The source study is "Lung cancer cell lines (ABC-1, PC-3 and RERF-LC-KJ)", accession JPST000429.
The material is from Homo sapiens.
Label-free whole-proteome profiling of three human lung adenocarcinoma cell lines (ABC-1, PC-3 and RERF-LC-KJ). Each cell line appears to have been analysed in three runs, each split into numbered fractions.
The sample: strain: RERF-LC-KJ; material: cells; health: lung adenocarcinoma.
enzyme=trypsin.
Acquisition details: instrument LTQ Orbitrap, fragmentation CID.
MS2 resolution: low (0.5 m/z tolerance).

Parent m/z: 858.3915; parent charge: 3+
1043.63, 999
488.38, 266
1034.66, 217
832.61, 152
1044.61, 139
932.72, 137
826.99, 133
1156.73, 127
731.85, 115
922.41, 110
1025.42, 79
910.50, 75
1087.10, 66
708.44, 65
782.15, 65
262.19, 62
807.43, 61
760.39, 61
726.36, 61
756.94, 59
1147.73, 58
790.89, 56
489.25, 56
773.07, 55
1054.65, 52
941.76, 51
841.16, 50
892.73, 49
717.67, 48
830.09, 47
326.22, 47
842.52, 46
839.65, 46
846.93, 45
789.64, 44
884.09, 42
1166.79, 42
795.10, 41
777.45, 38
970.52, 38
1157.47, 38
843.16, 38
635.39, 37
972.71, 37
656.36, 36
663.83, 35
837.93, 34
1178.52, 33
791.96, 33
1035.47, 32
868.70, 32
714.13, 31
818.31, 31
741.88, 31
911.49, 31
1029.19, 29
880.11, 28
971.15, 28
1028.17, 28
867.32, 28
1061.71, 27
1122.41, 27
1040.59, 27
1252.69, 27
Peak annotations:
262.19	y2+
488.38	y4+
635.39	y5+
807.43	y7+
922.41	y8+
731.85	y14++
760.39	y15++
832.61	y17++
910.50	b9+
1054.65	b11+
726.36	b16++
790.89	b17++
884.09	b19++
1043.63	b22++
1156.73	b24++
1034.66	b22-H2O++
932.72	y19++ or b20-H2O++
489.25	y4+ isotope
911.49	b9+ isotope
ID: HIGLDSSSIGSGPGDAEADDGFPESR
Confidence: very likely, 90%
PTMs: none
Share of listed intensity explained: 57%
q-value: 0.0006
Protein: Rho-associated protein kinase 2 (ROCK2, O75116)
Location: 1127-1152
Specificity: one end was not made by the enzyme